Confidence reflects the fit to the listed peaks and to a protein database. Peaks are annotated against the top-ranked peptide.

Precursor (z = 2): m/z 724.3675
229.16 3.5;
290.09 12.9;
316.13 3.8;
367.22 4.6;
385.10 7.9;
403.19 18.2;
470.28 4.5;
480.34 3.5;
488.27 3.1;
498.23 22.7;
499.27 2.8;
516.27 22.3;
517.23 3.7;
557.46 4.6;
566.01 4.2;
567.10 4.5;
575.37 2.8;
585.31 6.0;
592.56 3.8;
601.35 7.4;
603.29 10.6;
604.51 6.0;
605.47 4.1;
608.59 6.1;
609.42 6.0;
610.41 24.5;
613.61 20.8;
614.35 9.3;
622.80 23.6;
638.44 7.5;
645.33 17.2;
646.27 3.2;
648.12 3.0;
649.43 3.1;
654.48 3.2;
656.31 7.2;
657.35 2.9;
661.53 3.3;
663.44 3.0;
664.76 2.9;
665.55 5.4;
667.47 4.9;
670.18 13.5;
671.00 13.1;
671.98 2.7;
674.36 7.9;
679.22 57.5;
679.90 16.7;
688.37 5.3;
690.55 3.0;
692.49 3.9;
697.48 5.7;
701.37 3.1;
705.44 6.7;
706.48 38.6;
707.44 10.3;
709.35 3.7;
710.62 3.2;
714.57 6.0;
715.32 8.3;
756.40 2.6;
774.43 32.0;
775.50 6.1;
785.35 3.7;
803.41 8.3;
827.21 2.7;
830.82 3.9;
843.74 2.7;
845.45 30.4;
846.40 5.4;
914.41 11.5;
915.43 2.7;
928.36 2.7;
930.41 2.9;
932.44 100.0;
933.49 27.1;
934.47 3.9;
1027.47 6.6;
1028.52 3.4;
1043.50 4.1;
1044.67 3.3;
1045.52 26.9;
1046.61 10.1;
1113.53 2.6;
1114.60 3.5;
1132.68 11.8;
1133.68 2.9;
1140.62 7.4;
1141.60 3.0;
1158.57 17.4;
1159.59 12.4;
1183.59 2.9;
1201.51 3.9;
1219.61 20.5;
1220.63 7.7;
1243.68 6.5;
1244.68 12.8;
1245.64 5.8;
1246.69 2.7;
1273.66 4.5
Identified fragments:
229.16: b2
290.09: y2
316.13: b3
403.19: b4 or y3
488.27: a5
498.23: b5-H2O
516.27: b5 or y4
585.31: b6-H2O
603.29: b6
610.41: y11++
645.33: y5
646.27: y5 isotope
656.31: b7-H2O
657.35: b7-H2O isotope
674.36: b7
715.32: prec-H2O++
756.40: y6-H2O
774.43: y6
775.50: y6 isotope
785.35: b8-H2O
803.41: b8
845.45: y7
846.40: y7 isotope
914.41: b9-H2O or y8-H2O
932.44: y8
933.49: y8 isotope
1045.52: y9 or b10
1114.60: y10-H2O
1132.68: y10
1133.68: y10 isotope
1140.62: b11-H2O
1141.60: b11-H2O isotope
1158.57: b11
1159.59: b11 isotope
1201.51: y11-H2O
1219.61: y11
1220.63: y11 isotope
1273.66: b12
Peptide: DISSLSAEELLDR
Reliability: 99%
Next best: nothing close
Modifications: none | Error: +0.2 ppm | Matched intensity: 54% | Backbone bonds with an ion: 8 of 12 | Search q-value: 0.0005 | Precursor neutral mass: 1446.720 Da | Order not fixed by the main ion series: D1-I2, S4-L5, E9-L11

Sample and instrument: Sample details: run type: fraction series; organism: Methanosaeta and Candidatus Velamenicoccus archaeovorus (enrichment culture); material: cells; medium: methanogenic medium with limonene as carbon source; fraction: gel slice 02. Digestion was done with trypsin. Mass spectrometer LTQ Orbitrap Velos, fragmentation CID. MS2 resolution: low (0.5 m/z tolerance).